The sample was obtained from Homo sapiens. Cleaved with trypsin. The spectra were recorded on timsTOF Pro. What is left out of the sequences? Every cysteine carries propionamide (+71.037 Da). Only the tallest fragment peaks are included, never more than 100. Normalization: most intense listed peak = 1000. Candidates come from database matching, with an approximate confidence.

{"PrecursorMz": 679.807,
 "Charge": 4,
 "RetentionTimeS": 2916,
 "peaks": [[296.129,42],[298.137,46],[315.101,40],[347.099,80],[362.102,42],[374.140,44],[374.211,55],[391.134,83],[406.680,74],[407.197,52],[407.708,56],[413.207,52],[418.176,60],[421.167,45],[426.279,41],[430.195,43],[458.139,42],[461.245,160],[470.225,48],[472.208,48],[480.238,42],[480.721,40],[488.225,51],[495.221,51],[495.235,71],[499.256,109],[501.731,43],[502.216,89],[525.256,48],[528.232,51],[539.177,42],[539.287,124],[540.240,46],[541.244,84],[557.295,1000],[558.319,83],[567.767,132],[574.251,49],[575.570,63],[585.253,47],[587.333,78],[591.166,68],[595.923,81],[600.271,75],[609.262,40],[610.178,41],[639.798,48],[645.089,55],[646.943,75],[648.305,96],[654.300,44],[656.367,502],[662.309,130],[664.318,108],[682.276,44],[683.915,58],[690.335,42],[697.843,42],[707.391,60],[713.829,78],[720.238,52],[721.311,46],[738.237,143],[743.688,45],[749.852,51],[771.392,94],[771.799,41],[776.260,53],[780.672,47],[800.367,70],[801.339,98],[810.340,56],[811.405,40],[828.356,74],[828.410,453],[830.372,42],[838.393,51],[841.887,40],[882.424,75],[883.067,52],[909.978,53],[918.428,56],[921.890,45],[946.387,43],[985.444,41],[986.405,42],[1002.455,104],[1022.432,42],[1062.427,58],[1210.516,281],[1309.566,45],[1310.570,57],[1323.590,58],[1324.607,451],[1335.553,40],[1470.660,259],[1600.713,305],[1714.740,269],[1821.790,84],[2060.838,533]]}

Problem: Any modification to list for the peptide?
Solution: No, there is none to report.

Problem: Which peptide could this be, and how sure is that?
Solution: YKDSAQRDDMIFEDCGDVPSEPK
Certainty: confident, 99%

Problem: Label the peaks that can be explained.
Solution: 557.295 -> y5; 2060.838 -> b17; 656.367 -> y6; 828.410 -> y8; 1210.516 -> b10; 1714.740 -> b14; 1470.660 -> b12; 662.309 -> b11^2; 539.287 -> y5-18; 1002.455 -> y9; 771.392 -> y7; 800.367 -> b13^2; 1323.590 -> b11; 407.197 -> b3; 413.207 -> int. VPSE; 540.240 -> b9^2; 501.731 -> y9^2; 362.102 -> int. DDM; 985.444 -> y9-17

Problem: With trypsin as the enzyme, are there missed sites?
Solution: It contains 2, located after K2 and R7.

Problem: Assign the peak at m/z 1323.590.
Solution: What appears at m/z 1323.590 is b11, namely the first 11 residues (YKDSAQRDDMI), charge 1+.

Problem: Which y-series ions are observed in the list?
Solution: y5, y6, y7, y8 and y9.

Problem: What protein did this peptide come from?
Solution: Sodium/potassium-transporting ATPase subunit beta-1 (ATP1B1, P05026), residues 112 to 134.